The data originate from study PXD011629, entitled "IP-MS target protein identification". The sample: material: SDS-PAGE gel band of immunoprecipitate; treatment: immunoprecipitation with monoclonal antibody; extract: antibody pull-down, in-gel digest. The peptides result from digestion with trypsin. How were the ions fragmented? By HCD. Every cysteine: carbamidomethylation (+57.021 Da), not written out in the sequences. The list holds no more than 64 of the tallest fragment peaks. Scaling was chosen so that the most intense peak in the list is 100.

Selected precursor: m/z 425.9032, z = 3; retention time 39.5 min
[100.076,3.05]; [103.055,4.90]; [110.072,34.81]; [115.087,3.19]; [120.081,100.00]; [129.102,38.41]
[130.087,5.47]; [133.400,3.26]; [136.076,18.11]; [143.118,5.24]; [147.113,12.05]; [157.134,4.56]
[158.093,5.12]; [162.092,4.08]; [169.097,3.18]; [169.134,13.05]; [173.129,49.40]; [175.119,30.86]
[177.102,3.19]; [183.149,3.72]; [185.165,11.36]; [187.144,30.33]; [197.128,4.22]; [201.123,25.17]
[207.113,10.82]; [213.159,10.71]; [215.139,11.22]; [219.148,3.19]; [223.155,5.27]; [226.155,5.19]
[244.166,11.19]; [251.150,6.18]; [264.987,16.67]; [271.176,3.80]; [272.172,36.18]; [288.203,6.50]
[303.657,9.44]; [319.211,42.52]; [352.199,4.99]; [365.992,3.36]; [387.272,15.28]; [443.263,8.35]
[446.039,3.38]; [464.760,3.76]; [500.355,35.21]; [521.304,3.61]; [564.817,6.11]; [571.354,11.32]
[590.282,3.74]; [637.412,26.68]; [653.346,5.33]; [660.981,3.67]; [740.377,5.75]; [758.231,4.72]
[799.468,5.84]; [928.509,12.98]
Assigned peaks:
147.113: y1 +K
244.166: y2 +P
443.263: y4 +AQ
571.354: y5 +K
799.468: y7 +DL
928.509: y8 +E
464.760: y8^2+
521.304: y9^2+ +I
564.817: y10^2+ +S
129.102: y1-18
130.087: y1-17
226.155: y2-18
207.113: a2
120.081: imm(F)
Assignment: FSIEDLKAQPK
Confidence: 99%
Modified residues: none | Chemical formula: C58H94N14O18 | Calculated monoisotopic mass: 1274.6871 Da | Explained intensity: 31% | Cleavages seen: 8 of 10 | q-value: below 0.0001 | Taxon: Homo sapiens | Observed mass: 1274.688 Da